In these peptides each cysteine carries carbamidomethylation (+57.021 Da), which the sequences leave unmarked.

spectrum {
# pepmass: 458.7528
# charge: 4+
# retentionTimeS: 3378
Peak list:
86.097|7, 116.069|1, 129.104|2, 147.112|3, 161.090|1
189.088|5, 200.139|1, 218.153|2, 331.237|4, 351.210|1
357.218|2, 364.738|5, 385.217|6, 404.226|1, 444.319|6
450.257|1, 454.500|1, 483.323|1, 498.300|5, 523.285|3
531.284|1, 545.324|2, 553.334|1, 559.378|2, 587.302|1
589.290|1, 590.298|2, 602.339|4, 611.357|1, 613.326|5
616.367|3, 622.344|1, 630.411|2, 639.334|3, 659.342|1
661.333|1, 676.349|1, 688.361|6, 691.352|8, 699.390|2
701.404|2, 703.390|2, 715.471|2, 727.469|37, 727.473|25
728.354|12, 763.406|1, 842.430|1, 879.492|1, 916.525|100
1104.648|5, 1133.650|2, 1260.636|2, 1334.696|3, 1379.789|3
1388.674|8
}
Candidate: REVLDDPKYGSQILAK (prob. 0.99)
Mods: none
Chemical formula: C81H134N22O26
Monoisotopic mass: 1830.9840 Da
Error: -1.0 ppm
Bond coverage: 11 of 15
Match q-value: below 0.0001
Source protein: Small ribosomal subunit protein uS7 (rpsG, C3K2Y0)
Position in protein: 10-25
Taxon: Pseudomonas fluorescens
Neutral mass: 1830.982 Da
What each peak is: 147.112 y1 +K, 218.153 y2 +A, 331.237 y3 +L, 444.319 y4 +I, 879.492 y8, 1104.648 y10 +PK, 1334.696 y12 +DD, 385.217 b3 +REV, 498.300 b4 +L, 613.326 b5 +D, 728.354 b6 +D, 587.302 b10²⁺, 1260.636 b11 +S, 1388.674 b12 +Q, 129.104 y1-H2O, 200.139 y2-H2O, 699.390 y7-NH3, 659.342 y12-NH3²⁺, 357.218 a3, 454.500 precursor-NH3⁴⁺, 661.333 int(PKYGSQ), 86.097 immonium L/I

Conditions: The specimen is from Pseudomonas fluorescens. Cultures grown 24 h in BHI broth, pelleted; whole-cell lysates urea-denatured, cysteines alkylated with iodoacetamide, trypsin digested; nanoLC-MS/MS on TripleTOF 6600 with information-dependent acquisition, ProteinPilot search against UniProt P. fluorescens. Experimental condition: material: cells; medium: BHI broth; time: 24 h growth; extract: whole-cell lysate, tryptic digest. Protein cleavage by trypsin. Instrument | TripleTOF 6600.